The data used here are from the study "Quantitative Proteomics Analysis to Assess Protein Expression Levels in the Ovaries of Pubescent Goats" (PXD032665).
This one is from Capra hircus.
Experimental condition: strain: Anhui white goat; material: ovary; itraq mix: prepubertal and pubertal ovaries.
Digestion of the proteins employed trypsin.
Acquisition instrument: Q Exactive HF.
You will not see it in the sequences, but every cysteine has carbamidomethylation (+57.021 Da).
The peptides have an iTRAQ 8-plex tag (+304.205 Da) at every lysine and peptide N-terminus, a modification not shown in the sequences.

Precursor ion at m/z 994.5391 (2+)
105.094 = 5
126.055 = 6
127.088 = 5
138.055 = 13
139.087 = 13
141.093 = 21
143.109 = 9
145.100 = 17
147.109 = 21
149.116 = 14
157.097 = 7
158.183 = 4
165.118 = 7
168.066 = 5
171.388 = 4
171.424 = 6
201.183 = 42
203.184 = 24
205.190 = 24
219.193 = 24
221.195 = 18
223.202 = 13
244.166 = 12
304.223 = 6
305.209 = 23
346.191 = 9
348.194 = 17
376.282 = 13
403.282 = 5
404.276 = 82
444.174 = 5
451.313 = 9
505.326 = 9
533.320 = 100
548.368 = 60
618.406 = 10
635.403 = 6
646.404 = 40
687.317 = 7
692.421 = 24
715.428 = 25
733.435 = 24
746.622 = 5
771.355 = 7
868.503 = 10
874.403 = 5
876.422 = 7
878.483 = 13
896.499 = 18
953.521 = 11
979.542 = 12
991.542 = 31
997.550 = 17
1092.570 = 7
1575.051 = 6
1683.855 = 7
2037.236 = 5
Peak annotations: 451.313: y1 +K | 548.368: y2 +P | 635.403: y3 +S | 692.421: y4 +G | 991.542: y7 +PSD | 1092.570: y8 +T | 404.276: b1 +V | 533.320: b2 +E | 646.404: b3 +I | 733.435: b4 +S | 896.499: b5 +Y | 997.550: b6 +T | 715.428: b4-H2O | 878.483: b5-H2O | 979.542: b6-H2O | 376.282: a1 | 505.326: a2 | 618.406: a3 | 868.503: a5 | 305.209: cleaved tag
Candidate: VEISYTPSDGSPK (confidence 0.99)
Modified residues: only the fixed ones | Molecular formula: C74[13C]14H142N20[15N]2O29 | Calculated monoisotopic mass: 1987.0723 Da | Backbone bonds with an ion: 10 of 12 | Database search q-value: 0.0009 | Measured neutral mass: 1987.064 Da | Order not shown by the fragments: P7-D9